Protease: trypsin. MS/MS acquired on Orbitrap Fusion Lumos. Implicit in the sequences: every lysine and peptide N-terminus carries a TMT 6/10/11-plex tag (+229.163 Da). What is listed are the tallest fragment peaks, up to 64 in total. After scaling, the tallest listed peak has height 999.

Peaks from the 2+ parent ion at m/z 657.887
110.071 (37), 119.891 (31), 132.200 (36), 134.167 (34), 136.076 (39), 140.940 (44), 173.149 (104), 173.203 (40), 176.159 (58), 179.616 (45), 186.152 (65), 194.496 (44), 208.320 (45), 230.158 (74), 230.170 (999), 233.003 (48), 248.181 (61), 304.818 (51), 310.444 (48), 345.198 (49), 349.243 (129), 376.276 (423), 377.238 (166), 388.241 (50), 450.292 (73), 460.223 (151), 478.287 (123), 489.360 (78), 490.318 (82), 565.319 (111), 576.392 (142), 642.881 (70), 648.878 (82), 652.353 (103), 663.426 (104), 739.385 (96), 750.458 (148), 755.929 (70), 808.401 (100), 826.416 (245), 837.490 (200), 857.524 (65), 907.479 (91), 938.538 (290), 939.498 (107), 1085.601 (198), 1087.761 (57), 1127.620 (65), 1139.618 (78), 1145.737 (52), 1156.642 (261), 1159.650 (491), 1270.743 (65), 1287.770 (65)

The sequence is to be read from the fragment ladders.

Precursor record: m/z 657.887 | charge 2+ | neutral mass 1313.759 Da.

With water plus a proton (19.018) as the starting point, the y ladder from the C-terminus reads:
y1 376.276: +357.258 = K(+229.16)
y2 489.360: +113.084 = L/I
y3 576.392: +87.032 = S
y4 663.426: +87.034 = S
y5 750.458: +87.032 = S
y6 837.490: +87.032 = S
y7 938.538: +101.048 = T
From the final y ion to the whole peptide (MH+): 376.23 = F with the terminal +229.16

b ladder as read from the N-terminus, with a proton (1.007) as the base:
b1 377.238: +376.231 = F with the terminal +229.16
b2 478.287: +101.049 = T
b3 565.319: +87.032 = S
b4 652.353: +87.034 = S
b5 739.385: +87.032 = S
b6 826.416: +87.031 = S
b7 939.498: +113.082 = L/I
Last b ion to MH+ minus water: 357.26 = K(+229.16)

Peptide match FTSSSSIK; calc. mass 1313.760 Da. The steps do not tell L from I, so the letters chosen there are not shown by the ladders.

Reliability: 99%
Labelled peaks:
230.170 → whole tag
349.243 → a1
376.276 → y1
377.238 → b1
450.292 → a2
478.287 → b2
489.360 → y2
565.319 → b3
576.392 → y3
648.878 → prec-H2O^2
652.353 → b4
663.426 → y4
739.385 → b5
750.458 → y5
808.401 → b6-H2O
826.416 → b6
837.490 → y6
938.538 → y7
939.498 → b7